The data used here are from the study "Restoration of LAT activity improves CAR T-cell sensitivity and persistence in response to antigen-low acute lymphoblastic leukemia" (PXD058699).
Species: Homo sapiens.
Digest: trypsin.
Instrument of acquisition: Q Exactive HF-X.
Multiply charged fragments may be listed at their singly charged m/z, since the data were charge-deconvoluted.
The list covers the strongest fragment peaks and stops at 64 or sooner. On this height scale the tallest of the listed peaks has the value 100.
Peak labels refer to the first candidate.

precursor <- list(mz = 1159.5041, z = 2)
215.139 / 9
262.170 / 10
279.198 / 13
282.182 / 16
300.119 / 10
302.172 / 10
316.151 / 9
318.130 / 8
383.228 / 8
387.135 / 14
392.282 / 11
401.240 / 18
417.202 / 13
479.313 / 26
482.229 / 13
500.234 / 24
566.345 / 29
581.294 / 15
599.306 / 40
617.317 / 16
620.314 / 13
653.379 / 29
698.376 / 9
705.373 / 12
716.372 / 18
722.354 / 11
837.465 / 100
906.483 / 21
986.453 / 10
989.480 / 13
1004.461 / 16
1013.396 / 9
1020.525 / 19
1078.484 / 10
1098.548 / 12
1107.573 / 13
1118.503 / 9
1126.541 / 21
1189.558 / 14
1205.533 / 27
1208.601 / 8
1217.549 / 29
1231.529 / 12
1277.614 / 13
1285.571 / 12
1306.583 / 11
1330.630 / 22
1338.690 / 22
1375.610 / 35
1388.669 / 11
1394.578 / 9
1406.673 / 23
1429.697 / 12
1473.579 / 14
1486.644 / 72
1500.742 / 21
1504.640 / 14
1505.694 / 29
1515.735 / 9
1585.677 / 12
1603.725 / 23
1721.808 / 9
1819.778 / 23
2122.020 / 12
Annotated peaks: 279.198 is y2 +QK[Label:2H(4)] | 392.282 is y3 +L | 479.313 is y4 +S | 566.345 is y5 +S | 653.379 is y6 +S | 837.465 is y8 +PS | 1004.461 is y9 +S[Phospho] | 1118.503 is y10 +N | 1205.533 is y11 +S | 1306.583 is y12 +T | 1473.579 is y13 +S[Phospho] | 401.240 is b4 | 617.317 is b6 +SE | 716.372 is b7 +V | 262.170 is y2-NH3 | 906.483 is y9-H3PO4 | 986.453 is y9-H2O | 1020.525 is y10-H3PO4 | 1107.573 is y11-H3PO4 | 1208.601 is y12-H3PO4 | 1375.610 is y13-H3PO4 | 1504.640 is y14-H3PO4 | 1603.725 is y15-H3PO4 | 1819.778 is y17-H3PO4 | 282.182 is b3-H2O | 383.228 is b4-H2O | 599.306 is b6-H2O | 698.376 is b7-H2O | 215.139 is IT internal | 300.119 is TSE-H2O internal | 302.172 is SIT internal | 316.151 is SEV internal | 318.130 is TSE internal
Top candidate: VSITSEVES[Phospho]TSNS[Phospho]PSSSSLQK[Label:2H(4)]
Reliability: 98%
Monoisotopic mass: 2316.9913 Da | Precursor error: +1.0 ppm | Backbone bonds with an ion: 14 of 20 | Protein's organism: Homo sapiens | Precursor neutral mass: 2316.994 Da